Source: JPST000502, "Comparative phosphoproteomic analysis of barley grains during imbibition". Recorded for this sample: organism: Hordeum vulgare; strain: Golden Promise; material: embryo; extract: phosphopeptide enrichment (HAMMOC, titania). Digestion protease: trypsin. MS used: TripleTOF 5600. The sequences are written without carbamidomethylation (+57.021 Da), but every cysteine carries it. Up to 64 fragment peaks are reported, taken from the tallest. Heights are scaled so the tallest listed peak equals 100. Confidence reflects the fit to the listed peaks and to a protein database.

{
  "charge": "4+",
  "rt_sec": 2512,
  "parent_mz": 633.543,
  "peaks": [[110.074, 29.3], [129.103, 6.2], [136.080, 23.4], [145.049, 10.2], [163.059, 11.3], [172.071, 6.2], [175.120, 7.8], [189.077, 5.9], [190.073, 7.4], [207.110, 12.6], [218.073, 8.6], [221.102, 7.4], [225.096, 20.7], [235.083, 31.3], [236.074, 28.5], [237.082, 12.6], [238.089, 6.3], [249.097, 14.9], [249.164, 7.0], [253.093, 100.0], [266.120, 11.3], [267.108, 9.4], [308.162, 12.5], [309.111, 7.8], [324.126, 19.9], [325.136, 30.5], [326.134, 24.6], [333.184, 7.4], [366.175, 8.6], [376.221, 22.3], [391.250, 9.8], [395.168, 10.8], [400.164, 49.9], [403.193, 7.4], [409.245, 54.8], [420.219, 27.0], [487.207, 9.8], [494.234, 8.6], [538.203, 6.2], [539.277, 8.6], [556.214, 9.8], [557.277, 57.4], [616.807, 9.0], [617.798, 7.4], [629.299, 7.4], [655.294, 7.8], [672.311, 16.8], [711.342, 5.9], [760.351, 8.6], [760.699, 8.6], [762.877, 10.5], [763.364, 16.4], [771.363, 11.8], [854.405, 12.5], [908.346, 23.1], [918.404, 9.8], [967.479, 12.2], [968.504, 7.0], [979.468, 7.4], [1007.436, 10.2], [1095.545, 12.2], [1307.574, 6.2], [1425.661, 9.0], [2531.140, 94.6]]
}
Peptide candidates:
* DHFSSYGNVVEHQIM(+15.99)VDHSTGR: fairly confident
PTMs: oxidation on M15
Elemental formula: C107H159N33O37S
Share of listed intensity explained: 57%
Neutral mass: 2530.143 Da
Order taken from the database: D1-H2, Y6-N8, E11-I14, T20-G21
Peak annotations:
imm H 110.074
internal GN 172.071
y1 175.120
a2 225.096
b2-H2O 235.083
internal EH-H2O 249.097
b2 253.093
internal EH 267.108
y3 333.184
internal VEH 366.175
internal EHQ 395.168
b3 400.164
y4-NH3 403.193
y4 420.219
internal VEHQ 494.234
y5-H2O 539.277
b5-H2O 556.214
y5 557.277
y6 672.311
y19^3 711.342
y20^3 760.351
y13^2 762.877
y7 771.363
b8 908.346
y8 918.404
y17^2 979.468
b9 1007.436
y12 1425.661
precursor 2531.140